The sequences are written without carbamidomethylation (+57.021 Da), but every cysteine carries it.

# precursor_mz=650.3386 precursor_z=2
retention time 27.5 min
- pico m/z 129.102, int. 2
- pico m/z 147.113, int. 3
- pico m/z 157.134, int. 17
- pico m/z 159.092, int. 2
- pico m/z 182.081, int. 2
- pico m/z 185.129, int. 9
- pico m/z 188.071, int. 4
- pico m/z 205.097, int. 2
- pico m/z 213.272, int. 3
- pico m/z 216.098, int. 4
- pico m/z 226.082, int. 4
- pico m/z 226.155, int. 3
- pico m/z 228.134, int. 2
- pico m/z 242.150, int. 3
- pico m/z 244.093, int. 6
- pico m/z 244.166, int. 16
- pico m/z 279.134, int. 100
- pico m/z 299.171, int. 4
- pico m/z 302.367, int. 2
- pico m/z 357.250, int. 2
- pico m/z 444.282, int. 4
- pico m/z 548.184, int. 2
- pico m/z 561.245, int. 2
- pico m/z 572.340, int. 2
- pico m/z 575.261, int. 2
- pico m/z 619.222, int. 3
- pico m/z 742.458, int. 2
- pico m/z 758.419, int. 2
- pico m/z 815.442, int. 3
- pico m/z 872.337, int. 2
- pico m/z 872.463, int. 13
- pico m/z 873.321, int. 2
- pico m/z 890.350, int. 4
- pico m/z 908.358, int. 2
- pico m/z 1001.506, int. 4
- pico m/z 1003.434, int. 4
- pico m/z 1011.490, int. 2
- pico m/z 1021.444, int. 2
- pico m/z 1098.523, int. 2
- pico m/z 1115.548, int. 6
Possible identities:
#1 ALNEGGWQSLPK [confident, 99%]
PTMs: none | Formula: C58H90N16O18 | Monoisotopic mass: 1298.6619 Da | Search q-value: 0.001
Fragment matches: 129.102 y1-H2O, 147.113 y1, 157.134 a2, 159.092 Imm-W, 185.129 b2, 226.082 int(EGG-H2O), 226.155 y2-H2O, 244.093 int(EGG), 244.166 y2, 299.171 b3, 357.250 y3, 444.282 y4, 572.340 y5, 758.419 y6, 815.442 y7, 872.463 y8, 1001.506 y9, 1098.523 y10-NH3, 1115.548 y10

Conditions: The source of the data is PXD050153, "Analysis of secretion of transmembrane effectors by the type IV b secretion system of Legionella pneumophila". Organism(s): Legionella pneumophila. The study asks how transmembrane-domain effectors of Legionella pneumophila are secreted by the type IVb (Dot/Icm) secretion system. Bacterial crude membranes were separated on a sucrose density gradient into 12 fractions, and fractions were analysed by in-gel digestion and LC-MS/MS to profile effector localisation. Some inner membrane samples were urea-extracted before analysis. Digestion: trypsin. Spectra from Q Exactive, fragmentation method HCD.